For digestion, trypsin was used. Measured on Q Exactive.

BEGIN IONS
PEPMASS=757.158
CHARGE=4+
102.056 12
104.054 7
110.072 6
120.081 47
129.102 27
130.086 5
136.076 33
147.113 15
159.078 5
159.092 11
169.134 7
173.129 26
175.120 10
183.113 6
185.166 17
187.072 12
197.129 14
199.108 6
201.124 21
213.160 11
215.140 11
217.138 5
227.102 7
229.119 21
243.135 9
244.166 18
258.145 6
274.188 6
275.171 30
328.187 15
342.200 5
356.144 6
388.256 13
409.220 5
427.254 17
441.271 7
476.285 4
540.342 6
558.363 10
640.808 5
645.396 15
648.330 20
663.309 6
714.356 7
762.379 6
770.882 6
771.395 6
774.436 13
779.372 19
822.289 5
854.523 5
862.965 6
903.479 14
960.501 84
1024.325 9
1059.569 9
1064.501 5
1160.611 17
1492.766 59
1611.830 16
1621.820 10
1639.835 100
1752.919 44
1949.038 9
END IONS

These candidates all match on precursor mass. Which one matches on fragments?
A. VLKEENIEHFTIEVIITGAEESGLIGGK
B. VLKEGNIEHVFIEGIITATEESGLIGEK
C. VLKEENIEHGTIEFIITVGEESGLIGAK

Candidate C. How many b and y ions does each candidate match? 4 for A, 3 for B and 14 for C.

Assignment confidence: 99%
Annotated peaks:
- imm. E, 102.056
- imm. H, 110.072
- imm. F, 120.081
- y1-H2O, 129.102
- y1-NH3, 130.086
- y1, 147.113
- internal GT, 159.078
- a2, 185.166
- internal GE, 187.072
- internal TI-H2O, 197.129
- y2-NH3, 201.124
- b2, 213.160
- internal TI, 215.140
- internal IE, 243.135
- y3-NH3, 258.145
- y3, 275.171
- y4, 388.256
- internal HGTI, 409.220
- y6, 558.363
- y7, 645.396
- y8, 774.436
- y9, 903.479
- y10, 960.501
- y11, 1059.569
- y12, 1160.611
- b13, 1492.766
- a14, 1611.830
- b14-H2O, 1621.820
- b14, 1639.835
- b15, 1752.919
- b17-H2O, 1949.038